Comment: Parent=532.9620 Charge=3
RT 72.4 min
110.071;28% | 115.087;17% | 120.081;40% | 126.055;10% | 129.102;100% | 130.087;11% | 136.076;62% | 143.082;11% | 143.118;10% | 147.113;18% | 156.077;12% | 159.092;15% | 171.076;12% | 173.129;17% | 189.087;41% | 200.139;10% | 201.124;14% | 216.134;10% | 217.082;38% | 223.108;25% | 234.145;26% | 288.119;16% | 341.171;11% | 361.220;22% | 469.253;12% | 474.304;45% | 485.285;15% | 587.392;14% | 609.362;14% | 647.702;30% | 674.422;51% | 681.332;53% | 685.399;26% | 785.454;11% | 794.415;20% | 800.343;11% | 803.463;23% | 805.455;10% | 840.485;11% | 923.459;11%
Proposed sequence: TRGPGPDLESLISRV, very high, 99%
Mods: none; Calculated monoisotopic mass: 1595.8631 Da; Precursor mass error: +0.7 ppm; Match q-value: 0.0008; Protein match: GDP-D-glucose phosphorylase 1 (GDPGP1, Q6ZNW5); Protein positions: 259-273; Taxon: Homo sapiens
What each peak is:
mz,ion
361.220,y3
474.304,y4
587.392,y5
674.422,y6
803.463,y7
469.253,b5
681.332,b7
341.171,b7++
794.415,b8
923.459,b9
785.454,y7-H2O

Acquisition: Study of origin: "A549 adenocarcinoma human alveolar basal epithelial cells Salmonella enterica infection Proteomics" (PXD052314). The study covers Escherichia coli and Homo sapiens. Recorded for this sample: strain: A549; material: cells. Data were acquired on peptides that had not been treated with a protease. MS/MS on Orbitrap Exploris 480, fragmentation by HCD.